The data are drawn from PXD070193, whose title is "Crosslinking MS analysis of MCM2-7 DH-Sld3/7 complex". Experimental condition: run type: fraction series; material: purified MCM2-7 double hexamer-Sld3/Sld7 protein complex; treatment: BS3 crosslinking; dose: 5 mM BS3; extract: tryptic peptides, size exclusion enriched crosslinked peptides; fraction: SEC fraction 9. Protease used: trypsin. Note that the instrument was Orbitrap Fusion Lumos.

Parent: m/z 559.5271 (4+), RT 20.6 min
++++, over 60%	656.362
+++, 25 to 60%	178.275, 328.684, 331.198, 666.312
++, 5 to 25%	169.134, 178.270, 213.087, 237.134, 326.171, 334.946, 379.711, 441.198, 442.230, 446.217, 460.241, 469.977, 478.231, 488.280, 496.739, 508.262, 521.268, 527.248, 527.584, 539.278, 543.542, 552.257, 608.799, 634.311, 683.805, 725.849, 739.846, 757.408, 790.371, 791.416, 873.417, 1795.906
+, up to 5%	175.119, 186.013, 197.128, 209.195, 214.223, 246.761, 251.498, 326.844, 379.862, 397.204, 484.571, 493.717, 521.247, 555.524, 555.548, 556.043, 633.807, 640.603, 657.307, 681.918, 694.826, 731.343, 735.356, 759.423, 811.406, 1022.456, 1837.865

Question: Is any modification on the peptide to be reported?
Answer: Reportable modification: yes; oxidation on M3.

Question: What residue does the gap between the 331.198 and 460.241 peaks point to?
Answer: Observed difference: 129.043. Matching residue: glutamate (E). Residue mass: 129.043.

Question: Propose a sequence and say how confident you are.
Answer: VHM(ox)HNKQPDLDFTPVEPSK
Conf.: high, 90%
Not ruled out: VHMH(ox)NKQPDLDFTPVEPSK - very low, 10%

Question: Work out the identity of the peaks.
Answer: y3 at 331.198, y4 at 460.241, y6 at 656.362, y6++ at 328.684, y7 at 757.408, b2 at 237.134, b7++ at 446.217, b9++ at 552.257, b10++ at 608.799, b11++ at 666.312, b12++ at 739.846, b13++ at 790.371, b13+++ at 527.248, y4-H2O at 442.230, b7-H2O at 873.417, b11-H2O++ at 657.307, internal-PV-CO at 169.134, internal-PV at 197.128, internal-PD at 213.087, internal-PDL at 326.171, internal-PDLD at 441.198, internal-HNKQ at 508.262, b13+++ isotope at 527.584

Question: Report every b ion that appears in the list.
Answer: b2, b7, b9, b10, b11, b12 and b13.